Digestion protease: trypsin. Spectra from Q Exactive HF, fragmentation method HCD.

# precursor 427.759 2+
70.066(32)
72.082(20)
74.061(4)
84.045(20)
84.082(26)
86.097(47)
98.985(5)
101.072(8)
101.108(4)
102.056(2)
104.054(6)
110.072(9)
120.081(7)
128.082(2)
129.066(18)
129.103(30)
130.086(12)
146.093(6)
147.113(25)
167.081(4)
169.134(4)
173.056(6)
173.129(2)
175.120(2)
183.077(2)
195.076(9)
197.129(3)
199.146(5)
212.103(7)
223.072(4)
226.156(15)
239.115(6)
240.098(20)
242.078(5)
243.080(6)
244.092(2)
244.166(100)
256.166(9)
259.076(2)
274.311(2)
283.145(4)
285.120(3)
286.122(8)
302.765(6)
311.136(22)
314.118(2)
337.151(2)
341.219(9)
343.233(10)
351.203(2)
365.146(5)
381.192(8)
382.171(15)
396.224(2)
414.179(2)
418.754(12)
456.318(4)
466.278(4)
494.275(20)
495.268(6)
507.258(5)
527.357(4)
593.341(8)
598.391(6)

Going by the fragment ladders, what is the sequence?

For the precursor at m/z 427.759 in charge state 2+, the neutral mass is 853.503 Da.

Series: y; read from: C-terminus; start: water plus a proton (19.018):
y1 147.113: +128.095 = K
y2 244.166: +97.053 = P
y3 343.233: +99.067 = V
y4 456.318: +113.085 = L/I
y5 527.357: +71.039 = A
y6 598.391: +71.034 = A
Subtract the last y ion from the whole peptide (MH+): 256.12 = maybe Q + Q

Putting the steps together: [256.12]AALVPK. This is not a full sequence. Each L may be isoleucine.

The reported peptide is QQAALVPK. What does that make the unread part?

QQ weighs 256.117, for the gap of 256.12.
Total: 853.502 Da calculated, 853.503 Da from the precursor.

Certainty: very strong, 99%
Assignments: y1 = 147.113; y2 = 244.166; y3 = 343.233; y4 = 456.318; y5 = 527.357; y6 = 598.391; y1-H2O = 129.103; y1-NH3 = 130.086; y2-H2O = 226.156; b2-H2O = 239.115; b2-NH3 = 240.098; b3-NH3 = 311.136; b4-H2O = 381.192; b4-NH3 = 382.171; b5-H2O = 494.275; b6-H2O = 593.341; a1 = 101.072; parent-H2O 2+ = 418.754; internal-VP-CO = 169.134; internal-VP = 197.129; internal-AAL = 256.166; imm P = 70.066; imm V = 72.082; imm Q-NH3 = 84.045; imm K-NH3 = 84.082; imm L/I = 86.097; imm K = 101.108